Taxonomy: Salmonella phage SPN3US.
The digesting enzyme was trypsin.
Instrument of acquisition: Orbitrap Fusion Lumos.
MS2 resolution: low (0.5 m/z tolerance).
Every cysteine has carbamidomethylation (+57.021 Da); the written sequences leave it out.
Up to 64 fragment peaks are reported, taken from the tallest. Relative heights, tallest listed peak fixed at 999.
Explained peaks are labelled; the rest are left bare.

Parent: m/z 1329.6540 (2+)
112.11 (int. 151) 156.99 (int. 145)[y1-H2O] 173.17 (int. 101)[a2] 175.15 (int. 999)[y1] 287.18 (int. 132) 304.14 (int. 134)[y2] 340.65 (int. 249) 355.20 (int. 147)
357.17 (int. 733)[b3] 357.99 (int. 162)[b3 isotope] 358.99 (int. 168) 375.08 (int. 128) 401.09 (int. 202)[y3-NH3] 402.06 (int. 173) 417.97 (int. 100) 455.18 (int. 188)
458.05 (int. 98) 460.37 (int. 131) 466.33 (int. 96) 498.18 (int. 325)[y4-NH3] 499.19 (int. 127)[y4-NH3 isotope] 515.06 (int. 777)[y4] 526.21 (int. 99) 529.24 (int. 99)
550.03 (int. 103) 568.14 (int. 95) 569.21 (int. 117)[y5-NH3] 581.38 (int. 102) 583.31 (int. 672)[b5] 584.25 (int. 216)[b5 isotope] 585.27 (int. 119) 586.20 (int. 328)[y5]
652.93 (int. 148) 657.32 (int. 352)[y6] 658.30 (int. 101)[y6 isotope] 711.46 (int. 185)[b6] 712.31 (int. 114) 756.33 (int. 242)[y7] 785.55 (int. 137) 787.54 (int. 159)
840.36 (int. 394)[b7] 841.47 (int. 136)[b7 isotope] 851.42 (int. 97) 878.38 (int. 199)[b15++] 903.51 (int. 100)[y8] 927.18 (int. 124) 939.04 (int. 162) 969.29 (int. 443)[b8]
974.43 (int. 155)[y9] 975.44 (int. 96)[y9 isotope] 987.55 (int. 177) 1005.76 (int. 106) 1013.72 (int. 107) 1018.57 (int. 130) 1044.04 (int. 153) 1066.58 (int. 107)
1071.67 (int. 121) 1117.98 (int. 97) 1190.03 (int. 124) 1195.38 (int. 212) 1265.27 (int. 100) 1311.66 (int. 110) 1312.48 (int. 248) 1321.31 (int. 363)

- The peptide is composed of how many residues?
  Length: 23 residues.

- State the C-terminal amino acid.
  Arginine (R)

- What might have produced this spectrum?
  SLRPEQEEGKYFGYAFVAAPNER 0.99

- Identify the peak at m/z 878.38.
  m/z 878.38 is identified as b15++, representing the first 15 residues (SLRPEQEEGKYFGYA), charge 2+.

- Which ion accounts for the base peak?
  The ion observed at m/z 175.15 is y1. It represents the last residue (R), charge 1+.

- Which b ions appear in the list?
  b3, b5, b6, b7, b8 and b15.

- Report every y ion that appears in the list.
  y1, y2, y4, y5, y6, y7, y8 and y9.